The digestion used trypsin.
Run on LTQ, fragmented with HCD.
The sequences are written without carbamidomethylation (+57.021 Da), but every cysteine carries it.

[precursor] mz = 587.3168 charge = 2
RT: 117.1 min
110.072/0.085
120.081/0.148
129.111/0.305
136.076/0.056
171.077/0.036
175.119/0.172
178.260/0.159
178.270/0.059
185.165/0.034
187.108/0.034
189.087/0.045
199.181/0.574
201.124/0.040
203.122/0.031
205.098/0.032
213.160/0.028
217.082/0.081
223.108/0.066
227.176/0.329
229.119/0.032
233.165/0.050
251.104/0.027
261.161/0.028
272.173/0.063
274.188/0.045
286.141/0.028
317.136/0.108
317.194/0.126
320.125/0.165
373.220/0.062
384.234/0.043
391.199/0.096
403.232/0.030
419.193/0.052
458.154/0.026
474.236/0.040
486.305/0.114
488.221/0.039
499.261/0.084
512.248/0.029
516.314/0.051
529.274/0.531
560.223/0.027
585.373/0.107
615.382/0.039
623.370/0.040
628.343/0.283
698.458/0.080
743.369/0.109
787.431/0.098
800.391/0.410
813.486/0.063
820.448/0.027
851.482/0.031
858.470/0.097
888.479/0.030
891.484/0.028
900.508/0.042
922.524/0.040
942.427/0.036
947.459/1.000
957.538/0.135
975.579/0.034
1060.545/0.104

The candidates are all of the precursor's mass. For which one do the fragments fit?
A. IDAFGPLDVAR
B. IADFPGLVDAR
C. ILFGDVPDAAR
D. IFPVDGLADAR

C fits best. How many b and y ions does each candidate match? 3 for A, 2 for B, 10 for C and 3 for D.

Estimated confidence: 0.99
Identified fragments:
120.08,Imm-F
175.12,y1
199.18,a2
205.10,internal FG
227.18,b2
233.17,internal LF-CO
261.16,internal LF
317.19,y3
320.13,internal FGD
419.19,internal FGDV
474.24,y9^2
512.25,y5-NH3
529.27,y5
628.34,y6
743.37,y7
800.39,y8
947.46,y9
1060.55,y10